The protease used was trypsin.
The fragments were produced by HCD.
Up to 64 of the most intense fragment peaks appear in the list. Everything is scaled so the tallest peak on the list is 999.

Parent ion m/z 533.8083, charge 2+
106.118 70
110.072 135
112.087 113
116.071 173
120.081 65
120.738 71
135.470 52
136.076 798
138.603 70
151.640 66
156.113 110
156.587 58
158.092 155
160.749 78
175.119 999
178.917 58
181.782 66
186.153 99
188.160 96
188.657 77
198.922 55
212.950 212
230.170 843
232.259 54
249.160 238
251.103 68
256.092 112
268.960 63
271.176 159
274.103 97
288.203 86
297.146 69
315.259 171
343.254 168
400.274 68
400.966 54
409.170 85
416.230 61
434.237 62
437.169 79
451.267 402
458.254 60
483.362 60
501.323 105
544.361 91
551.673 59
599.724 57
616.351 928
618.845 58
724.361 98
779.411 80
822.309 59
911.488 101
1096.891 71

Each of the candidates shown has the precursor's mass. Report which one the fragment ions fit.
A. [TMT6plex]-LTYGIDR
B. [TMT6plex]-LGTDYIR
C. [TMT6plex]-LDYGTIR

B, that is, [TMT6plex]-LGTDYIR. The b and y ions that match come to 3 for A, 9 for B and 5 for C.

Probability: 99%
Explained peaks: {"175.119": "y1 +R", "288.203": "y2 +I", "451.267": "y3 +Y", "724.361": "y6 +GTD", "343.254": "b1 +[TMT6plex]-L", "400.274": "b2 +G", "501.323": "b3 +T", "616.351": "b4 +D", "779.411": "b5 +Y", "158.092": "y1-NH3", "271.176": "y2-NH3", "434.237": "y3-NH3", "315.259": "a1", "256.092": "int GTD-H2O", "274.103": "int GTD", "437.169": "int GTDY", "112.087": "R-NH3 immonium", "136.076": "Y immonium", "230.170": "cleaved tag"}